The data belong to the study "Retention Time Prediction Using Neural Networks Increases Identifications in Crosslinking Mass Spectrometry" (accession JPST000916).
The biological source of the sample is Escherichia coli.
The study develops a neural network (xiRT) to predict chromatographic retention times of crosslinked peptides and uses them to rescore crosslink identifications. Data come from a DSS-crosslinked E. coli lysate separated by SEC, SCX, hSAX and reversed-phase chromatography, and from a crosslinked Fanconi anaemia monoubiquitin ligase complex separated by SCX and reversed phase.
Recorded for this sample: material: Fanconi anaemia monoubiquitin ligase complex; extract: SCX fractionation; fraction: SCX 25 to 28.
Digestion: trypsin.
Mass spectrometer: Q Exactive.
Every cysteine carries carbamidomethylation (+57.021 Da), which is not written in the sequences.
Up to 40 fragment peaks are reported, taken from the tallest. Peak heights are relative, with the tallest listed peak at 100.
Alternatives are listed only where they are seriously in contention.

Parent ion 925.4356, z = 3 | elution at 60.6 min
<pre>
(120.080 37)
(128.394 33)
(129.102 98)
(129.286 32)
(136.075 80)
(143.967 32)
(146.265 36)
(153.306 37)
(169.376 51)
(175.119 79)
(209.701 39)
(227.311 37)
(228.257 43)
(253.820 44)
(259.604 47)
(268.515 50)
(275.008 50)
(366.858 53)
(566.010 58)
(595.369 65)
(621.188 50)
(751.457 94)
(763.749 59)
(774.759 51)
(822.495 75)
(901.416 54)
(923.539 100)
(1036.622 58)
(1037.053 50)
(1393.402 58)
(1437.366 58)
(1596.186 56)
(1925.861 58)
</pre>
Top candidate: AMM(ox)QDAGFESVDYYNLTAGVVALHR (fair, 65%); else AM(ox)MQDAGFESVDYYNLTAGVVALHR (speculative, 25%)
Positional isomers that this scan does not fully resolve.
Source protein: Ubiquinone/menaquinone biosynthesis C-methyltransferase UbiE (ubiE, P0A888) | Protein positions: 223-247 | Species: Escherichia coli
What each peak is (top candidate): 175.12 is y1, 595.37 is y5, 751.46 is y7, 822.50 is y8, 923.54 is y9, 1036.62 is y10, 120.08 is imm(F), 136.08 is imm(Y)